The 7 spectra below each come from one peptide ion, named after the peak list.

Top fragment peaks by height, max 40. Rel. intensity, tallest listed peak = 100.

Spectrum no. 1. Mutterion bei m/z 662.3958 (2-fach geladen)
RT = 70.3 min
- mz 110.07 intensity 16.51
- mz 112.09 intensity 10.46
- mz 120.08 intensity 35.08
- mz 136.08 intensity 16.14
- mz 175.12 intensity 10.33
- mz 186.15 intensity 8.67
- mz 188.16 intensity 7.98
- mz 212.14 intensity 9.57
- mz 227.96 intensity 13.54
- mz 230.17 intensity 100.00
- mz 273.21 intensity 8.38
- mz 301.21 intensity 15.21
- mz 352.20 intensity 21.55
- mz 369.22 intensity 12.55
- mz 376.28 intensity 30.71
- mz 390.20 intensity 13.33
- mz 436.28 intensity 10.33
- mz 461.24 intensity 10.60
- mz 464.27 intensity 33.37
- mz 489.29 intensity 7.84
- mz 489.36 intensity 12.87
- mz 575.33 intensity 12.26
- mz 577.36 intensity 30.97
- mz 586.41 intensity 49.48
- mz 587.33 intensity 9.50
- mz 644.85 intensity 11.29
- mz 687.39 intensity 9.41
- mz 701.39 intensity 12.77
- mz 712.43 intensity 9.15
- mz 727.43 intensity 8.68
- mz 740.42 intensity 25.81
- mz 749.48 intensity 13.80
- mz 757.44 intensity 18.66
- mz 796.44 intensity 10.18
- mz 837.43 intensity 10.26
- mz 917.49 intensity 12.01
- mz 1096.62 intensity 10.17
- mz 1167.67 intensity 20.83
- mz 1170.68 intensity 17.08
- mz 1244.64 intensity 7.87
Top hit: [TMT6plex]-C[Carbamidomethyl]AIFNIK[TMT6plex] (90%)
Elemental formula: C55[13C]8H104N12[15N]2O14S
Calculated mass: 1322.7786 Da
Order not fixed by the main ion series: I3-N5
Matched peaks: 376.28 (y1 +K[TMT6plex]) | 489.36 (y2 +I) | 390.20 (b1 +[TMT6plex]-C[Carbamidomethyl]) | 461.24 (b2 +A) | 120.08 (immonium F) | 230.17 (whole tag)

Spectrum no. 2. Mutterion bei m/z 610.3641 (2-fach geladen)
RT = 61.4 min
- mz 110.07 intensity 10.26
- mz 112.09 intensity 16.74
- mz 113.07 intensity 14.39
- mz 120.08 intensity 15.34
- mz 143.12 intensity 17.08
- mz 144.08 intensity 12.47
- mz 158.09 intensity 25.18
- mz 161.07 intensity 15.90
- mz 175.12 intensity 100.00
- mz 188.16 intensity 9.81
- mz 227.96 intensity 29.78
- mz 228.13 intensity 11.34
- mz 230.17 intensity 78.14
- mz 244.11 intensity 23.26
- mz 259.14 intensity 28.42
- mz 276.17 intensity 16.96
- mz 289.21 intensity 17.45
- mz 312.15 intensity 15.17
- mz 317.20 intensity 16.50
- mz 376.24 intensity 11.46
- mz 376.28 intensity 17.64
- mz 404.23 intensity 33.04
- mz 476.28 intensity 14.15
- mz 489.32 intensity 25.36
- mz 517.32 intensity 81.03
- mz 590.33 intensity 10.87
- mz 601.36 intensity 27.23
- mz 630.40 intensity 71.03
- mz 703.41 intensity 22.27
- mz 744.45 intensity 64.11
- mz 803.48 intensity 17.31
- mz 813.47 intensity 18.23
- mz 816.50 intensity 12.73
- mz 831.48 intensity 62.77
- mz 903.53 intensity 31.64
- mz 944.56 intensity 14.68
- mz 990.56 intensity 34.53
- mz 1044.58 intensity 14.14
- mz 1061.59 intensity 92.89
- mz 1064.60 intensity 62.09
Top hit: [TMT6plex]-SSIINSLTR (99%)
Elemental formula: C49[13C]4H95N14[15N]O17
Calculated mass: 1218.7135 Da
Order not fixed by the main ion series: none
Matched peaks: 175.12 (y1 +R) | 276.17 (y2 +T) | 476.28 (y4 +SL) | 590.33 (y5 +N) | 703.41 (y6 +I) | 816.50 (y7 +I) | 903.53 (y8 +S) | 317.20 (b1 +[TMT6plex]-S) | 404.23 (b2 +S) | 517.32 (b3 +I) | 630.40 (b4 +I) | 744.45 (b5 +N) | 831.48 (b6 +S) | 944.56 (b7 +L) | 158.09 (y1-NH3) | 259.14 (y2-NH3) | 813.47 (b6-H2O) | 289.21 (a1) | 376.24 (a2) | 489.32 (a3) | 803.48 (a6) | 601.36 (prec-H2O^2) | 228.13 (int IN) | 112.09 (immonium R-NH3) | 230.17 (whole tag)

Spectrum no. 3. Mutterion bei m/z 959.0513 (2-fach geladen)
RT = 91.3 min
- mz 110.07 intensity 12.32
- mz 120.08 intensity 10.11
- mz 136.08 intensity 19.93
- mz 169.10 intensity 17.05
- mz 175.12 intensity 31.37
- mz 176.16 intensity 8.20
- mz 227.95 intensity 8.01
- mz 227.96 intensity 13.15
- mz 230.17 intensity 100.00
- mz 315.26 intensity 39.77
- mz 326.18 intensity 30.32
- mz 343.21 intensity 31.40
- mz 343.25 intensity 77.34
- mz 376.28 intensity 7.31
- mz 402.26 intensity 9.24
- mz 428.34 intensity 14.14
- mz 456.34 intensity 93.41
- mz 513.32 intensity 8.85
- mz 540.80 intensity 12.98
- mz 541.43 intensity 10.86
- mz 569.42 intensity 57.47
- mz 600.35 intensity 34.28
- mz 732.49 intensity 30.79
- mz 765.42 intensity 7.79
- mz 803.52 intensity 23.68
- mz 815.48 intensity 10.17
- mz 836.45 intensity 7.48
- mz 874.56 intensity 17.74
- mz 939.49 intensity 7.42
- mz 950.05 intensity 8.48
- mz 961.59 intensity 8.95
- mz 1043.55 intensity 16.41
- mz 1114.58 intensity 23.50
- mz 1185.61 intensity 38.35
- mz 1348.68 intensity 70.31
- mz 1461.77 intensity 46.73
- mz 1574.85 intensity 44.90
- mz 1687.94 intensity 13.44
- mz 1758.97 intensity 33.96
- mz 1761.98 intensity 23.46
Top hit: [TMT6plex]-LLIYAASNLESGIPAR (99%)
Elemental formula: C84[13C]4H146N21[15N]O25
Calculated mass: 1916.0934 Da
Order not fixed by the main ion series: N8-E10, G12-I13, P14-A15
Matched peaks: 175.12 (y1 +R) | 343.21 (y3 +PA) | 513.32 (y5 +GI) | 600.35 (y6 +S) | 1043.55 (y10) | 1114.58 (y11 +A) | 1185.61 (y12 +A) | 1348.68 (y13 +Y) | 1461.77 (y14 +I) | 1574.85 (y15 +L) | 343.25 (b1 +[TMT6plex]-L) | 456.34 (b2 +L) | 569.42 (b3 +I) | 732.49 (b4 +Y) | 803.52 (b5 +A) | 874.56 (b6 +A) | 961.59 (b7 +S) | 326.18 (y3-NH3) | 939.49 (y9-NH3) | 315.26 (a1) | 428.34 (a2) | 541.43 (a3) | 950.05 (prec-H2O^2) | 169.10 (int PA) | 136.08 (immonium Y) | 230.17 (whole tag)

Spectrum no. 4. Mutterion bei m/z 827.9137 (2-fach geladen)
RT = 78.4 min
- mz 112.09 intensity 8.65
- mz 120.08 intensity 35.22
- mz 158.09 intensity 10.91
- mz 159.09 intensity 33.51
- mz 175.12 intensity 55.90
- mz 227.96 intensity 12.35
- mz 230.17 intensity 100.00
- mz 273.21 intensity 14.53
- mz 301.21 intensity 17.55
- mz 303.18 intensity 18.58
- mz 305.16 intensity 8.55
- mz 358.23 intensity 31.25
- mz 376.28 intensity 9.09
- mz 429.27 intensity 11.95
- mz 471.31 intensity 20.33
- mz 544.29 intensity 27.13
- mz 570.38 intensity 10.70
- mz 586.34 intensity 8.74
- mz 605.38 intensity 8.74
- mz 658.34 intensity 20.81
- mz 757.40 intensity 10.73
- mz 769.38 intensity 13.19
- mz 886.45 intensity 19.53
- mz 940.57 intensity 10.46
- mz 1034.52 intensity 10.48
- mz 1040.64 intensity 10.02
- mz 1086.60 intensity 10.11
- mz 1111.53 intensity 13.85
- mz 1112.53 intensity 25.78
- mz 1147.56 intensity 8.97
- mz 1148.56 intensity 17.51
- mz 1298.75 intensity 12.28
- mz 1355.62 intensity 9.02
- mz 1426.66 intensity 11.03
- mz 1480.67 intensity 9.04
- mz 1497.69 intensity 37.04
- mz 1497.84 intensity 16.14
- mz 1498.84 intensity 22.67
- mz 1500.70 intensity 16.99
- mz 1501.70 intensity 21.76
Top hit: [TMT6plex]-AQDNVEFNWFR (99%)
Elemental formula: C73[13C]4H108N19[15N]O21
Calculated mass: 1653.8102 Da
Order not fixed by the main ion series: F7-N8, W9-F10
Matched peaks: 175.12 (y1 +R) | 769.38 (y5) | 1111.53 (y8 +NVE) | 301.21 (b1 +[TMT6plex]-A) | 429.27 (b2 +Q) | 544.29 (b3 +D) | 658.34 (b4 +N) | 757.40 (b5 +V) | 886.45 (b6 +E) | 1147.56 (b8 +FN) | 158.09 (y1-NH3) | 305.16 (y2-NH3) | 273.21 (a1) | 112.09 (immonium R-NH3) | 120.08 (immonium F) | 159.09 (immonium W) | 230.17 (whole tag)

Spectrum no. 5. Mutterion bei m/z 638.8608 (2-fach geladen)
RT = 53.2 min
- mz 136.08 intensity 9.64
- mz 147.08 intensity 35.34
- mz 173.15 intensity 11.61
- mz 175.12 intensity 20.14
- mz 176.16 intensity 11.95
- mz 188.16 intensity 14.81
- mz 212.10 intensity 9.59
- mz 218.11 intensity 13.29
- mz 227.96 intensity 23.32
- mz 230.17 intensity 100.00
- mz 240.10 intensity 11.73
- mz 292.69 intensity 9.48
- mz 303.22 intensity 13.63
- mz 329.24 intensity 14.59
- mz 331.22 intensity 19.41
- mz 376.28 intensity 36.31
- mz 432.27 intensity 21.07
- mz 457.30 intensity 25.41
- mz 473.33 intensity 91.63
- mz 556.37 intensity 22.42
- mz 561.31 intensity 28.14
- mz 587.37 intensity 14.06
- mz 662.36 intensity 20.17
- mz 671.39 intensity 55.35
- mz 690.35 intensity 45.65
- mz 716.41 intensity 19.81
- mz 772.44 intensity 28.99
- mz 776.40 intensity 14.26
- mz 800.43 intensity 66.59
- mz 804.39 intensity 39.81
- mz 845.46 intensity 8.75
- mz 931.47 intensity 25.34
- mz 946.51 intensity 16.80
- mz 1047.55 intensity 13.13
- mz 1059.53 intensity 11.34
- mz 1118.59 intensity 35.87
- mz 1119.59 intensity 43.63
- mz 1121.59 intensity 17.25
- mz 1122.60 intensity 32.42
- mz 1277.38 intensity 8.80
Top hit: [TMT6plex]-TTEENPK[TMT6plex] (99%)
Elemental formula: C49[13C]8H95N11[15N]2O19
Calculated mass: 1275.7076 Da
Order not fixed by the main ion series: none
Matched peaks: 376.28 (y1 +K[TMT6plex]) | 473.33 (y2 +P) | 587.37 (y3 +N) | 716.41 (y4 +E) | 845.46 (y5 +E) | 946.51 (y6 +T) | 331.22 (b1 +[TMT6plex]-T) | 432.27 (b2 +T) | 561.31 (b3 +E) | 690.35 (b4 +E) | 804.39 (b5 +N) | 303.22 (a1) | 662.36 (a4) | 776.40 (a5) | 230.17 (whole tag)

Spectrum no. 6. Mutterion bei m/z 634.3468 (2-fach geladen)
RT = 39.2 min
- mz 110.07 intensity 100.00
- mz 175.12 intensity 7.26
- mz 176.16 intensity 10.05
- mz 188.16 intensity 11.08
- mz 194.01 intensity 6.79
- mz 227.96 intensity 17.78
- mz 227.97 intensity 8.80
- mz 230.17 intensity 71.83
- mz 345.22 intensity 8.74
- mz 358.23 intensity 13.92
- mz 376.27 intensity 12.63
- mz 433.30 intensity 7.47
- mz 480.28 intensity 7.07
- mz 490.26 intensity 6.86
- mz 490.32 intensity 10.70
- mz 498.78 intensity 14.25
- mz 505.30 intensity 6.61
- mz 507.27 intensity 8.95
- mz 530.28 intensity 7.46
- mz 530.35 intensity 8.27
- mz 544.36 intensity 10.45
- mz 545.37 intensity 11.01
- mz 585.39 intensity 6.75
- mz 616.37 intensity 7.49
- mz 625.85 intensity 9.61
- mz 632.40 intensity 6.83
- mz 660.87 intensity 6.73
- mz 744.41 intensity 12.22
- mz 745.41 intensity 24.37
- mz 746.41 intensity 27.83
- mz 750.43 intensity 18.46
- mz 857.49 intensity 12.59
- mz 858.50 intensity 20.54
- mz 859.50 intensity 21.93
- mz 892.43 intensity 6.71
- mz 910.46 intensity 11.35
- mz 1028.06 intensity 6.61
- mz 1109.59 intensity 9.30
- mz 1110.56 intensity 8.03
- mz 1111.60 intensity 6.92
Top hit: [TMT6plex]-QC[Carbamidomethyl]PYGGK[TMT6plex] (90%)
Elemental formula: C50[13C]8H92N12[15N]2O15S
Calculated mass: 1266.6796 Da
Order not fixed by the main ion series: P3-Y4
Matched peaks: 376.27 (y1 +K[TMT6plex]) | 433.30 (y2 +G) | 490.32 (y3 +G) | 750.43 (y5 +PY) | 910.46 (y6 +C[Carbamidomethyl]) | 358.23 (b1 +[TMT6plex]-Q) | 490.26 (a2) | 230.17 (whole tag)

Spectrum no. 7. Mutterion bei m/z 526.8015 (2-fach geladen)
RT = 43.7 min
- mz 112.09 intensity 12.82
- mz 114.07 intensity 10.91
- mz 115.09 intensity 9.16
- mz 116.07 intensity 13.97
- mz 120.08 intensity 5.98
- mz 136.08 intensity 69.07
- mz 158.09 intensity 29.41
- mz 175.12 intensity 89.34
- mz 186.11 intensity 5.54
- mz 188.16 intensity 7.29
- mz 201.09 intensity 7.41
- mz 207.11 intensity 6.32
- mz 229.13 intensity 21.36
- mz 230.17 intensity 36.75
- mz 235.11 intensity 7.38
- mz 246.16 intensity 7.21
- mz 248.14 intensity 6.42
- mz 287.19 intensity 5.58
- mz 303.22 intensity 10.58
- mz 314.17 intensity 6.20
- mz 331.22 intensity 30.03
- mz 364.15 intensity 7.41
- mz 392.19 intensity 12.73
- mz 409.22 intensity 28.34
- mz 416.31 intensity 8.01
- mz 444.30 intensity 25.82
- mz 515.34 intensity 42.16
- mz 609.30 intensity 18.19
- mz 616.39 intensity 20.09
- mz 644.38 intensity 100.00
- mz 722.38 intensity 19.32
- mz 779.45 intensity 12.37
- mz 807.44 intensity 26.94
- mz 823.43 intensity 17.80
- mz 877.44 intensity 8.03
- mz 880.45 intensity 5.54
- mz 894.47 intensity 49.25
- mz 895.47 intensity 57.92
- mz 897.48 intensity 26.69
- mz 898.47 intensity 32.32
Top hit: [TMT6plex]-TIAEYAR (99%)
Elemental formula: C44[13C]4H78N11[15N]O14
Calculated mass: 1051.5865 Da
Order not fixed by the main ion series: none
Matched peaks: 175.12 (y1 +R) | 246.16 (y2 +A) | 409.22 (y3 +Y) | 609.30 (y5 +AE) | 722.38 (y6 +I) | 331.22 (b1 +[TMT6plex]-T) | 444.30 (b2 +I) | 515.34 (b3 +A) | 644.38 (b4 +E) | 807.44 (b5 +Y) | 158.09 (y1-NH3) | 229.13 (y2-NH3) | 392.19 (y3-NH3) | 303.22 (a1) | 416.31 (a2) | 616.39 (a4) | 779.45 (a5) | 201.09 (int AE) | 207.11 (int YA-CO) | 235.11 (int YA) | 314.17 (int IAE) | 364.15 (int AEY) | 112.09 (immonium R-NH3) | 136.08 (immonium Y) | 230.17 (whole tag)

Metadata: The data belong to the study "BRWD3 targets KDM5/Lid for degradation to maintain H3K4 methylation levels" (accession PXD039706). The sample was prepared from Drosophila melanogaster. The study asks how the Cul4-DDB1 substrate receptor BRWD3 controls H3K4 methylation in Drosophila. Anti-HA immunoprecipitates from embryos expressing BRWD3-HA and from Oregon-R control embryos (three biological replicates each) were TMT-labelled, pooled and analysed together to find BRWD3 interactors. Conditions of this sample: material: embryos; time: 18-24 h after egg laying; extract: anti-HA immunoprecipitation; mixed conditions: BRWD3-HA IP and Oregon-R control IP, 3 replicates each. The protease used was trypsin. Recorded with HCD fragmentation (instrument: Orbitrap Fusion).